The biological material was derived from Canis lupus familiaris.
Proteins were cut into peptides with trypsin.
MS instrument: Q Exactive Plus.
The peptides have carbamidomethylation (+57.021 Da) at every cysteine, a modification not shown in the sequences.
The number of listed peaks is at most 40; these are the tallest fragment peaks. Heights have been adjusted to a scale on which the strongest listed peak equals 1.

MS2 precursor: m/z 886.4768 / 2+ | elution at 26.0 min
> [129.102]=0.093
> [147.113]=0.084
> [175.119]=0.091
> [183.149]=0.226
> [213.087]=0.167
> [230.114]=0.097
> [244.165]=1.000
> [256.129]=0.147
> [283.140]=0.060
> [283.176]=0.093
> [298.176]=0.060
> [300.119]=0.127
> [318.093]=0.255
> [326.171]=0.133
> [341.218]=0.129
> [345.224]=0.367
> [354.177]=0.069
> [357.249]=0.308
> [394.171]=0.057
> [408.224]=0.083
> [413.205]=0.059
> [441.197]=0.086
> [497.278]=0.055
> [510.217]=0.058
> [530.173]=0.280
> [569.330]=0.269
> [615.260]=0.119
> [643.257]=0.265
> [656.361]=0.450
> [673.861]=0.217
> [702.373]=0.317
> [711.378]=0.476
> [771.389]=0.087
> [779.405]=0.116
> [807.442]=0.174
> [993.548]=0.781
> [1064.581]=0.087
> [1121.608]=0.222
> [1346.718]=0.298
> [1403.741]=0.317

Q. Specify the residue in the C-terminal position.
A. That is arginine (R).

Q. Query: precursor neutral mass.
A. 1770.939 Da, where the mass equals 2 times (m/z − 1.00728).

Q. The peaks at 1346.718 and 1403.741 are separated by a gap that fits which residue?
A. A residue mass of 57.021, that of glycine (G), matches the observed gap of 57.023.

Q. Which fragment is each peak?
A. 175.12 -> y_1 +R; 345.22 -> y_3 +GL; 711.38 -> y_7; 993.55 -> y_10 +PGK; 497.28 -> y_10 2+; 1064.58 -> y_11 +A; 1121.61 -> y_12 +G; 1346.72 -> y_14 +PQ; 673.86 -> y_14 2+; 1403.74 -> y_15 +G; 702.37 -> y_15 2+; 807.44 -> y_17 2+ +PI; 256.13 -> b_3 +TGP; 779.41 -> b_9; 408.22 -> b_5-H2O; 213.09 -> internal PD; 283.14 -> internal GPQ; 283.18 -> internal PGK; 354.18 -> internal PQGA

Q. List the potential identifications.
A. TGPIGPQGAPGKPGPDGLR (0.99)

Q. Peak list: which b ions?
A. b3 and b9.

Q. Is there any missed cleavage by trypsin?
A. Missed sites: 0.

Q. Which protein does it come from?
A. Fibrillar collagen NC1 domain-containing protein (A0A8C0P7S8), residues 1424 to 1442 (shared; other genes: 8).

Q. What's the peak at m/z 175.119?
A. Identity of m/z 175.119: y_1 - the last residue (R), charge 1+.